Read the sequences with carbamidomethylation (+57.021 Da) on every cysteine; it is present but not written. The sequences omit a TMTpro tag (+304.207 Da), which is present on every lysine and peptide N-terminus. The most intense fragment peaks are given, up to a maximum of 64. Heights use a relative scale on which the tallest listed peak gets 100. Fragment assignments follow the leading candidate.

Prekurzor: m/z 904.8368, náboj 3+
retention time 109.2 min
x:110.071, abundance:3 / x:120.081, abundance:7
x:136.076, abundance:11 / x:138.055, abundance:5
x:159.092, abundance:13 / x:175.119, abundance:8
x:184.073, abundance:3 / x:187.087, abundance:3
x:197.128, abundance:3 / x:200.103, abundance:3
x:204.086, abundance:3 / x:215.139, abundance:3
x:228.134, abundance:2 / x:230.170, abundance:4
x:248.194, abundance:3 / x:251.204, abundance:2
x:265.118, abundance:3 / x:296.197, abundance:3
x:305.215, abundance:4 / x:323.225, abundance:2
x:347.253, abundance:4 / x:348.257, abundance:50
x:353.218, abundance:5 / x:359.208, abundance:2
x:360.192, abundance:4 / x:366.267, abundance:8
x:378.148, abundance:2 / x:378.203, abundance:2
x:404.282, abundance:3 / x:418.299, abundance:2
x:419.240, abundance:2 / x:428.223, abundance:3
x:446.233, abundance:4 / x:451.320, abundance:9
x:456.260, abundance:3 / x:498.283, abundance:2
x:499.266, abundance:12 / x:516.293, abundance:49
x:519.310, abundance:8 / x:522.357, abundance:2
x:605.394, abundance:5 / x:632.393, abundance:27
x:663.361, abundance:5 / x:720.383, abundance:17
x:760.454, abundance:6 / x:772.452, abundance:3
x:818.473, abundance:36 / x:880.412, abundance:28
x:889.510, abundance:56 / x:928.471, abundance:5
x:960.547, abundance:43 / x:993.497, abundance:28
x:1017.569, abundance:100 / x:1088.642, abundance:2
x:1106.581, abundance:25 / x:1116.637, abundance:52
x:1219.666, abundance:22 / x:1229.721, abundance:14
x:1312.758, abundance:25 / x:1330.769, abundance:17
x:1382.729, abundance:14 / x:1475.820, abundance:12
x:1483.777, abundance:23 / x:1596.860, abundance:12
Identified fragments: 1017.569 -> b7 | 889.510 -> b5 | 1116.637 -> b8 | 516.293 -> y4 | 960.547 -> b6 | 818.473 -> b4 | 993.497 -> y8 | 880.412 -> y7 | 632.393 -> b3 | 1106.581 -> y9 | 1312.758 -> b10-H2O | 1483.777 -> y12 | 1219.666 -> y10 | 1330.769 -> b10 | 720.383 -> y6 | 1382.729 -> y11 | 1229.721 -> b9 | 159.092 -> immonium W | 1475.820 -> b11-H2O | 499.266 -> y4-NH3 | 1596.860 -> y13 | 136.076 -> immonium Y | 175.119 -> y1 | 519.310 -> b2 | 120.081 -> immonium F | 663.361 -> y5 | 305.215 -> intact tag | 360.192 -> int ITY-H2O | 197.128 -> int IT-H2O | 200.103 -> int AAG | 265.118 -> int TY | 215.139 -> int IT | 404.282 -> b1 | 1088.642 -> a8 | 378.203 -> int ITY | 419.240 -> y3 | 498.283 -> y4-H2O | 228.134 -> int AGV
First choice: VDIWAAGVITYILLCGFPPFR
How sure: very high
Error: +1.9 ppm | Share of listed intensity explained: 83% | Cleavages seen: 19 of 20

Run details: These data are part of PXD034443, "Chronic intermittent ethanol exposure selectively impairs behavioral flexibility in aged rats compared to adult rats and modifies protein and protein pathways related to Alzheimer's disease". The biological material was derived from Rattus norvegicus. Experimental condition: material: hippocampus; time: aged (70 weeks old at start); tmt mix: ethanol gavage and water gavage rats; fraction: 21. Proteolysis: trypsin. Instrument for these spectra: Q Exactive HF.